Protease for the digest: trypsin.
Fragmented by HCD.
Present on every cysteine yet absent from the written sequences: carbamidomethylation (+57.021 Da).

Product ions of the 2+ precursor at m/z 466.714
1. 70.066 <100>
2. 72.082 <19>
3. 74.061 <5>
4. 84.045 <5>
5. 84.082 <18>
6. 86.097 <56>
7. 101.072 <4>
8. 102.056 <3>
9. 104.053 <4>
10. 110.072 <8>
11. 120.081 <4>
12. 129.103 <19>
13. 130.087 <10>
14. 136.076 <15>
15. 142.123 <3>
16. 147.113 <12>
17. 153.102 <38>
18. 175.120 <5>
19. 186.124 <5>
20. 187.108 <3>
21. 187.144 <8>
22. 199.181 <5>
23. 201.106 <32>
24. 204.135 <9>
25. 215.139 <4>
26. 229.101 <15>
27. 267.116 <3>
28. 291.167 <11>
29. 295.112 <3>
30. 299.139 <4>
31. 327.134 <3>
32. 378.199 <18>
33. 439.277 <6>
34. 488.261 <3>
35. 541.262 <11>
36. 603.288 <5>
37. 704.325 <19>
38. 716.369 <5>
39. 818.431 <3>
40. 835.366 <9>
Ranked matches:
#1 PMYYSSGK (99%)
Monoisotopic mass: 931.4110 Da | Share of listed intensity explained: 63% | Bond coverage: 7 of 7 | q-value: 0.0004 | Measured neutral mass: 931.413 Da | Order taken from the database: none
Peak identities: imm. P at 70.07, imm. K-NH3 at 84.08, imm. M at 104.05, y1-H2O at 129.10, y1-NH3 at 130.09, imm. Y at 136.08, y1 at 147.11, y2-H2O at 186.12, y2-NH3 at 187.11, a2 at 201.11, y2 at 204.14, b2 at 229.10, int. MY-CO at 267.12, y3 at 291.17, int. MY at 295.11, int. YY-CO at 299.14, int. YY at 327.13, y4 at 378.20, y5 at 541.26, y6 at 704.33, y7 at 835.37